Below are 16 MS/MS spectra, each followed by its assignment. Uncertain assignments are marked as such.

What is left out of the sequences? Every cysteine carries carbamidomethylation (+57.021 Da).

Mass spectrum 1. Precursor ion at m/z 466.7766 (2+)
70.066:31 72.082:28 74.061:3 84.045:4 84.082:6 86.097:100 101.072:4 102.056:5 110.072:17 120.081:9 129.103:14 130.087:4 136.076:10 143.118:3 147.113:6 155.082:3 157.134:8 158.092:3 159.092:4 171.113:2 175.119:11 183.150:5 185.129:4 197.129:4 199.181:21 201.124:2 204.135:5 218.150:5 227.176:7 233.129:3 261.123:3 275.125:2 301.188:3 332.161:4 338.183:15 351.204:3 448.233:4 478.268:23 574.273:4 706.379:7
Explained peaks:
ion	m/z
y1 +K	147.113
y2 +A	218.150
y4 +PY	478.268
y6 +LD	706.379
b2 +LL	227.176
y1-H2O	129.103
y1-NH3	130.087
y2-NH3	201.124
a2	199.181
int(PY-CO)	233.129
int(PY)	261.123
int(PYA)	332.161
Imm-P	70.066
Imm-K-NH3	84.082
Imm-L/I	86.097
Imm-Y	136.076
Sequence: LLLDPYAK - firm
Elemental formula: C45H73N9O12; Mass error: +0.8 ppm; Matched intensity: 61%

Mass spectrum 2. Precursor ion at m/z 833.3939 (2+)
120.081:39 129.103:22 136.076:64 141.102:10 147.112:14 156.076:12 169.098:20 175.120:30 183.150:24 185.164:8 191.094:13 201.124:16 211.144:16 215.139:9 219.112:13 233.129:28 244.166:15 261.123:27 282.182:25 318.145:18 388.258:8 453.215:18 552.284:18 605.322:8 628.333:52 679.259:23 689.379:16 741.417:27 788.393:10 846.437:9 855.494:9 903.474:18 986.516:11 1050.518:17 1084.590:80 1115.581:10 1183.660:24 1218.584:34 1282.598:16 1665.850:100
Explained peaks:
ion	m/z
y1 +K	147.112
y3 +LQ	388.258
y9	846.437
y10 +G	903.474
y11 +M(ox)	1050.518
y1-H2O	129.103
y11-CH4SO	986.516
Imm-F	120.081
Imm-Y	136.076
Sequence: FGTYFM(ox)GGMGAAALQK - good
Elemental formula: C75H112N18O21S2; Mass error: +2.5 ppm; Matched intensity: 22%

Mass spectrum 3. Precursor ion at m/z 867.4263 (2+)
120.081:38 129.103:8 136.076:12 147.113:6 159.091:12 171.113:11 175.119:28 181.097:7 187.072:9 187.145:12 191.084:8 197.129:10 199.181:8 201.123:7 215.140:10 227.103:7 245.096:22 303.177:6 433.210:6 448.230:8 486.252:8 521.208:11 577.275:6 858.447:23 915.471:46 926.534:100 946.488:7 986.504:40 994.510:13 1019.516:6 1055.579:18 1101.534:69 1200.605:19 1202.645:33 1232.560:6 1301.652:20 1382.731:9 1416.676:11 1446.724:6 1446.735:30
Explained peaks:
ion	m/z
y1 +R	175.119
y3 +SW	448.230
y4 +E	577.275
y7 +PLA	858.447
y8 +G	915.471
y9 +A	986.504
y10 +D	1101.534
y11 +V	1200.605
y12 +T	1301.652
y13 +D	1416.676
b2 +LG	171.113
b4 +FD	433.210
int(DA)	187.072
int(TV)	201.123
Imm-F	120.081
Imm-W	159.091
Sequence: LGFDTVDAGPLAESWR - firm
Elemental formula: C78H116N20O25; Mass error: -2.3 ppm; Matched intensity: 49%

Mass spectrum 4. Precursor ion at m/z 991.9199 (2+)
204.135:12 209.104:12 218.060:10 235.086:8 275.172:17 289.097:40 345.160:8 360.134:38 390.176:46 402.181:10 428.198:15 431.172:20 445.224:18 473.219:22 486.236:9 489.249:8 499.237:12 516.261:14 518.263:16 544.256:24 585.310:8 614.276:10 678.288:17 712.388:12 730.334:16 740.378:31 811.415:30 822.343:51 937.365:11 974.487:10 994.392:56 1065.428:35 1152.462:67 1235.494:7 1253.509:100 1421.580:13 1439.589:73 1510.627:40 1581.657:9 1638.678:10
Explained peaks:
ion	m/z
y2 +GK	204.135
y3 +A	275.172
y6 +GAD	518.263
y7 +C	678.288
y9 +GS	822.343
y10 +D	937.365
y11 +G	994.392
y12 +A	1065.428
y13 +S	1152.462
y14 +T	1253.509
y15 +W	1439.589
y16 +A	1510.627
y17 +A	1581.657
y18 +G	1638.678
b3 +ALC	345.160
b4 +G	402.181
b5 +A	473.219
b6 +A	544.256
b7 +W	730.334
y14-H2O	1235.494
y15-H2O	1421.580
a5	445.224
a6	516.261
int(CG)	218.060
int(CGA)	289.097
int(CGAA)	360.134
Sequence: ALCGAAWTSAGDGSCGADAGK - firm
Elemental formula: C79H123N25O31S2; Mass error: -0.3 ppm; Matched intensity: 76%

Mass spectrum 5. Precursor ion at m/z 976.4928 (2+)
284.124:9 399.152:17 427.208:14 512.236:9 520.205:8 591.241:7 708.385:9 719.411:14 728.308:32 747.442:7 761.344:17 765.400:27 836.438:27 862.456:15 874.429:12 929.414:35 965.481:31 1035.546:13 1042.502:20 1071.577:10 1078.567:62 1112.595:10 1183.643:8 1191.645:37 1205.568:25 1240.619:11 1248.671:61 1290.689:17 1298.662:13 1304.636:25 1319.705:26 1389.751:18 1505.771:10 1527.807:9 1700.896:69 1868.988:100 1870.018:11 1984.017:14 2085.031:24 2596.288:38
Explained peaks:
ion	m/z
y3 +HDR	427.208
y6 +PAL	708.385
y7 +G	765.400
y8 +A	836.438
y9 +E	965.481
y10 +L	1078.567
y11 +I	1191.645
y12 +G	1248.671
y13 +A	1319.705
y15 +DA	1505.771
b8	761.344
b9 +I	874.429
Sequence: IDFADAAGILEAGPALHDR - firm
Elemental formula: C86H134N24O28; Mass error: -4.6 ppm; Matched intensity: 36%

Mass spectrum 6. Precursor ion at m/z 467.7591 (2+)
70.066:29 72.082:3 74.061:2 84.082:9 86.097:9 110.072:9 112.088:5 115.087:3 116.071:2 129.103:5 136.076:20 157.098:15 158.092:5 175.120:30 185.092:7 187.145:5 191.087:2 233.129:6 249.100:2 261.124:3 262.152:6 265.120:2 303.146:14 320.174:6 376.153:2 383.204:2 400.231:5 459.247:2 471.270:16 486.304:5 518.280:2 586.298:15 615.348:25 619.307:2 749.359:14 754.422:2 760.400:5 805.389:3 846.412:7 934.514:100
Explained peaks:
ion	m/z
y1 +R	175.120
y5	615.348
b2 +YR	320.174
b4 +PT	518.280
b6 +IE	760.400
y1-NH3	158.092
y6-NH3	754.422
b2-NH3	303.146
precursor-NH3²⁺	459.247
precursor	934.514
Imm-P	70.066
Imm-T	74.061
Imm-L/I	86.097
Imm-R-NH3	112.088
Imm-Y	136.076
Sequence: YRPTIER - good
Elemental formula: C41H67N13O12; Mass error: +0.5 ppm; Matched intensity: 63%

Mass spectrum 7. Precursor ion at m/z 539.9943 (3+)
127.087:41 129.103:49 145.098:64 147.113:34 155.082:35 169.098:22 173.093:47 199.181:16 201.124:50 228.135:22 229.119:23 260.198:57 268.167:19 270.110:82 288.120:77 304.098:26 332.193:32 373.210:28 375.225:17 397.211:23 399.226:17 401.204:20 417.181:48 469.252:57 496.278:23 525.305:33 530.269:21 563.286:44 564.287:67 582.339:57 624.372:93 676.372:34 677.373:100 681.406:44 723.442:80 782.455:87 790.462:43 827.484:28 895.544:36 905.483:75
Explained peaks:
ion	m/z
y1 +K	147.113
y4 +AGG	332.193
y5 +H	469.252
y6 +L	582.339
y7 +V	681.406
y8 +T	782.455
y9 +L	895.544
b5	525.305
b6 +V	624.372
b7 +V	723.442
y1-H2O	129.103
int(PAV)	268.167
int(PAVE)	397.211
int(AVEV)	399.226
int(PAVEV)	496.278
Sequence: KPAVEVVLTVLHAGGK - firm
Elemental formula: C74H128N20O20; Mass error: -0.2 ppm; Matched intensity: 39%

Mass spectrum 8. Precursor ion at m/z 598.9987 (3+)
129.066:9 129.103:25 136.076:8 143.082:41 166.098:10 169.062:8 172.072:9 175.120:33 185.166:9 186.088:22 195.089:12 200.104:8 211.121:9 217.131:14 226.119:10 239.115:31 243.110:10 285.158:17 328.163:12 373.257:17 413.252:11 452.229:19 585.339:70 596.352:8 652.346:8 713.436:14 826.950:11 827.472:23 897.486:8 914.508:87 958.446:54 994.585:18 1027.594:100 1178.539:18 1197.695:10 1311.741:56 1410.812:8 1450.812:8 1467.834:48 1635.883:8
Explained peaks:
ion	m/z
y1 +R	175.120
y3 +VV	373.257
y5 +PD	585.339
y6 +K	713.436
y7 +N	827.472
y8 +S	914.508
y9 +I	1027.594
y11 +GI	1197.695
y12 +N	1311.741
y13 +V	1410.812
y14 +G	1467.834
b2 +AA	143.082
b3 +G	200.104
b4 +Q	328.163
y8-NH3	897.486
y14-NH3	1450.812
y16-NH3	1635.883
int(AG)	129.066
int(NG)	172.072
int(GQ)	186.088
int(GQG)	243.110
int(QGV)	285.158
Sequence: AAGQGVNGIISNKPDVVR - firm
Elemental formula: C76H131N25O25; Mass error: -0.3 ppm; Matched intensity: 69%

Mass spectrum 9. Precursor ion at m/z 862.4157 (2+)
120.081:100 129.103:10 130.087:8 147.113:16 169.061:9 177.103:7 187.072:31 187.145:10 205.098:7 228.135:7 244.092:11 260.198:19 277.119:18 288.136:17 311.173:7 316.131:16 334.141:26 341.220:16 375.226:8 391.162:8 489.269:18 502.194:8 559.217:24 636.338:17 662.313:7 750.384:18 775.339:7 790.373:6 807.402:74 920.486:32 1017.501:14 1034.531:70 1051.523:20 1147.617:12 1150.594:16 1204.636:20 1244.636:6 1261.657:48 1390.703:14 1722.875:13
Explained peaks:
ion	m/z
y1 +K	147.113
y2 +I	260.198
y3 +D	375.226
y4 +N	489.269
y5 +F	636.338
y6 +N	750.384
y7 +G	807.402
y8 +L	920.486
y9 +N	1034.531
y10 +I	1147.617
y11 +G	1204.636
y12 +G	1261.657
y13 +E	1390.703
b2 +EG	187.072
b3 +F	334.141
y1-H2O	129.103
y1-NH3	130.087
y7-NH3	790.373
y9-NH3	1017.501
y12-NH3	1244.636
b2-H2O	169.061
b3-H2O	316.131
b5-H2O	502.194
b6-H2O	559.217
int(GF-CO)	177.103
int(GF)	205.098
int(IN)	228.135
int(EGG)	244.092
int(FE)	277.119
int(INL)	341.220
int(GFEG)	391.162
Imm-F	120.081
Sequence: EGFEGGINLGNFNDIK - firm
Elemental formula: C76H114N20O26; Mass error: -2.6 ppm; Matched intensity: 88%

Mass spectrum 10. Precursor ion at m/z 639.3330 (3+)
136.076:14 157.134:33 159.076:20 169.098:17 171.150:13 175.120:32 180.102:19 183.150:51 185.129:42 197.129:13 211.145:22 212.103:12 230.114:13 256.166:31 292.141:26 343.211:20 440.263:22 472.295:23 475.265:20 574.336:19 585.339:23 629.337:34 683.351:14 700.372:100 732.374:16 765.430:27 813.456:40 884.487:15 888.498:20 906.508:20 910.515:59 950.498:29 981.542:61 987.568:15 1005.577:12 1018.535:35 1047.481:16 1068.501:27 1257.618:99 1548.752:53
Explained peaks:
ion	m/z
y1 +R	175.120
y3 +AP	343.211
y4 +P	440.263
y7 +PVE	765.430
Sequence: ELPQIDPATGEPVEPAPR - tentative

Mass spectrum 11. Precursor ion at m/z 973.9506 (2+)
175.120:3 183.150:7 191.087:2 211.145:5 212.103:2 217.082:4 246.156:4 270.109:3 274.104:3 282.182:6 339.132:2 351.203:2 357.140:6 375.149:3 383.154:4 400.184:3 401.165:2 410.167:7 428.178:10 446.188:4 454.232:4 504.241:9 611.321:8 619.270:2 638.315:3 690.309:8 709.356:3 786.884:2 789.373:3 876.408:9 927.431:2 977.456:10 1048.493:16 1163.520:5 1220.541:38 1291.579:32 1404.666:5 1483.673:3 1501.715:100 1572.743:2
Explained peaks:
ion	m/z
y1 +R	175.120
y2 +A	246.156
y4 +EE	504.241
y5 +D	619.270
y6 +A	690.309
y7 +V	789.373
y8 +S	876.408
y9 +T	977.456
y10 +A	1048.493
y11 +D	1163.520
y12 +G	1220.541
y13 +A	1291.579
y14 +L	1404.666
y15 +P	1501.715
y16 +A	1572.743
y16²⁺	786.884
b2 +SE	217.082
b3 +G	274.104
b4 +T	375.149
b5 +A	446.188
b4-H2O	357.140
b5-H2O	428.178
b7-H2O	638.315
b8-H2O	709.356
int(PL-CO)	183.150
int(PL)	211.145
int(APL)	282.182
int(PLAGD)	454.232
Sequence: SEGTAPLAGDATSVADEEAR - firm
Elemental formula: C78H127N23O35; Mass error: +0.1 ppm; Matched intensity: 89%

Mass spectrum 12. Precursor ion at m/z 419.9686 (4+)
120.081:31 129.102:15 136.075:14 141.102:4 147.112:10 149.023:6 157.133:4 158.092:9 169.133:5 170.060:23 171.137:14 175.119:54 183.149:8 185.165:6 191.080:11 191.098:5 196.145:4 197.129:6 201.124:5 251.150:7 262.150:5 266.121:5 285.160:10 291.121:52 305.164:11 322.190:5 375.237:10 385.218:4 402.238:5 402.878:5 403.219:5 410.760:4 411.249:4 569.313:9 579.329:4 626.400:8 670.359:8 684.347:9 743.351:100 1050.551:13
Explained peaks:
ion	m/z
y1 +R	175.119
y2 +S	262.150
y3 +I	375.237
y5 +GH	569.313
y5²⁺	285.160
y6 +D	684.347
y1-NH3	158.092
y10-NH3	1050.551
b14-NH3²⁺	743.351
int(IS)	201.124
int(LH)	251.150
Sequence: MDLLHQGVVDGHISR - good
Elemental formula: C71H117N23O22S; Mass error: -0.7 ppm; Matched intensity: 45%

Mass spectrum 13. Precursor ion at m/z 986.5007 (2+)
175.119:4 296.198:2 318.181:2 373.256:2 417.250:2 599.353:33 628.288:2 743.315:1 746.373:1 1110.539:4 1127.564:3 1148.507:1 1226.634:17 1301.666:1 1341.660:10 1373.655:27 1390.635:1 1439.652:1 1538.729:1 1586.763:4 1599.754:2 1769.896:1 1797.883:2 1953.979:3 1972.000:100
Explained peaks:
ion	m/z
y1 +R	175.119
y3 +VV	373.256
y5 +PE	599.353
y9	1127.564
y10 +V	1226.634
y11 +D	1341.660
b3 +VAF	318.181
b4 +V	417.250
b7 +VDD	746.373
b12	1373.655
b14 +PE	1599.754
b16 +VV	1797.883
y9-NH3	1110.539
y12-NH3	1439.652
y13-NH3	1538.729
a16	1769.896
precursor	1972.000
Sequence: VAFVVDDVPCRDPEVVR - firm
Elemental formula: C86H138N24O27S; Mass error: -0.8 ppm; Matched intensity: 93%

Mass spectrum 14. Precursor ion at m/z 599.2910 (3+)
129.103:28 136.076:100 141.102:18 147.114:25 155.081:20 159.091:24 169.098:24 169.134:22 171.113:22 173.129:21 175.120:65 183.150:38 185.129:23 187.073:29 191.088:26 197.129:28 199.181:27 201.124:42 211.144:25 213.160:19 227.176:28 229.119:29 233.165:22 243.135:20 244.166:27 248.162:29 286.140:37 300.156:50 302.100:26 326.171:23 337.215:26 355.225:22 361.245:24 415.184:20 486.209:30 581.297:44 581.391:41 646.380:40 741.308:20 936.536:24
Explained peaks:
ion	m/z
y1 +K	147.114
y2 +T	248.162
y3 +L	361.245
y6 +DAV	646.380
y1-H2O	129.103
b6-H2O	741.308
int(DAV)	286.140
int(LDA)	300.156
int(DLDA)	415.184
Imm-Y	136.076
Imm-W	159.091
Sequence: WPCEVSYDLDAVLTK - good
Elemental formula: C81H122N18O26S; Mass error: +0.7 ppm; Matched intensity: 33%

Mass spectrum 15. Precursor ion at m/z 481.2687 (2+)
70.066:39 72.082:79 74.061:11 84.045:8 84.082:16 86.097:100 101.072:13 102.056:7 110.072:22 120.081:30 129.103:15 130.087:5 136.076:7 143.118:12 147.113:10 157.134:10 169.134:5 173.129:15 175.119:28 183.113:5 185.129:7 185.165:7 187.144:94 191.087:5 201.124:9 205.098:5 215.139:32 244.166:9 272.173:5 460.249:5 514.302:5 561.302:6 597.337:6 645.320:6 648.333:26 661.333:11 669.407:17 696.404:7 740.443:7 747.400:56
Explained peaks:
ion	m/z
y1 +R	175.119
y4 +LGD	460.249
y5 +T	561.302
y6 +S	648.333
y7 +V	747.400
b2 +TI	215.139
a1	74.061
a2	187.144
Imm-V	72.082
Imm-L/I	86.097
Sequence: TIVSTLGDR - firm
Elemental formula: C40H72N12O15; Mass error: -1.2 ppm; Matched intensity: 57%

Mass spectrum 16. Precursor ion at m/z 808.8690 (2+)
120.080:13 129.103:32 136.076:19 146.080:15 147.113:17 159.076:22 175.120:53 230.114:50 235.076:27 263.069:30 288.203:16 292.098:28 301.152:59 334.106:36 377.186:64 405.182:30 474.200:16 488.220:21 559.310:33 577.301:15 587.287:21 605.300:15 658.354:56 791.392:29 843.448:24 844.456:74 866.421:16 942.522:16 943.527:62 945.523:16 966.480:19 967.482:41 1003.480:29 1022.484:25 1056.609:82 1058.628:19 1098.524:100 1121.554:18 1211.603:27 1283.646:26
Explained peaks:
ion	m/z
y1 +K	147.113
y5	559.310
y1-H2O	129.103
Imm-F	120.080
Sequence: ENEHTNWFPESVK - tentative

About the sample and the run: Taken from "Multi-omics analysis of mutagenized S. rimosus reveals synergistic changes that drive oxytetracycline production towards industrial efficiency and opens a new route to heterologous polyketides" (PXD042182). Sample species: Streptomyces rimosus subsp. rimosus. Multi-omics comparison of wild-type Streptomyces rimosus with a classical-mutagenesis oxytetracycline hyperproducer, and a derivative in which the oxytetracycline cluster was deleted, grown in mannitol minimal medium. Label-free proteomes were taken during the oxytetracycline production phase (24 h) in biological triplicates. The runs here are MaxQuant peak-list partitions that each contain spectra from all samples. Peptides were produced with trypsin as the protease. The instrument in this experiment was Q Exactive HF. The software merged each recognised isotope cluster into one peak at charge 1.